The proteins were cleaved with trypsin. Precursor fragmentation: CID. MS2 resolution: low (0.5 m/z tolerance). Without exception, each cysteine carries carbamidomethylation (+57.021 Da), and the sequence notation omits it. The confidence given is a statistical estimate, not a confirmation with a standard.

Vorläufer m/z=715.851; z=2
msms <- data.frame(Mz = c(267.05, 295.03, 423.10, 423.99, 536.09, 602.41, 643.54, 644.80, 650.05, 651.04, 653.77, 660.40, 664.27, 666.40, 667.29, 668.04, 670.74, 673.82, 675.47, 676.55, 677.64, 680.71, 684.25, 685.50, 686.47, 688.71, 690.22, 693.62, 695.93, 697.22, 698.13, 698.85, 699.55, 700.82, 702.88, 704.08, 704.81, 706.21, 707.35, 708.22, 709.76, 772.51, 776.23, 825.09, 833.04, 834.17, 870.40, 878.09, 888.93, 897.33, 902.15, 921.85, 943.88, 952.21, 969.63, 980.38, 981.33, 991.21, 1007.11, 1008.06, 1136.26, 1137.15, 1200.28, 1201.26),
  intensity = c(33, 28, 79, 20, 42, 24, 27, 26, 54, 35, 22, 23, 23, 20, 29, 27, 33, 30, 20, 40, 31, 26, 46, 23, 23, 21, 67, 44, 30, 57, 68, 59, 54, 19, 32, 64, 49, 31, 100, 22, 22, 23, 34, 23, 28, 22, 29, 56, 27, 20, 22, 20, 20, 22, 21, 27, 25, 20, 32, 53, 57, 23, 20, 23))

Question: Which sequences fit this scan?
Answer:
- FFEEDLNIFTR | 98%

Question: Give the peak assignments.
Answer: a2 = 267.05; b2 = 295.03; y3 = 423.10; y4 = 536.09; y5 = 650.05; y7 = 878.09; b8-NH3 = 991.21; y8 = 1007.11; b8 = 1008.06; y9 = 1136.26; y9 isotope = 1137.15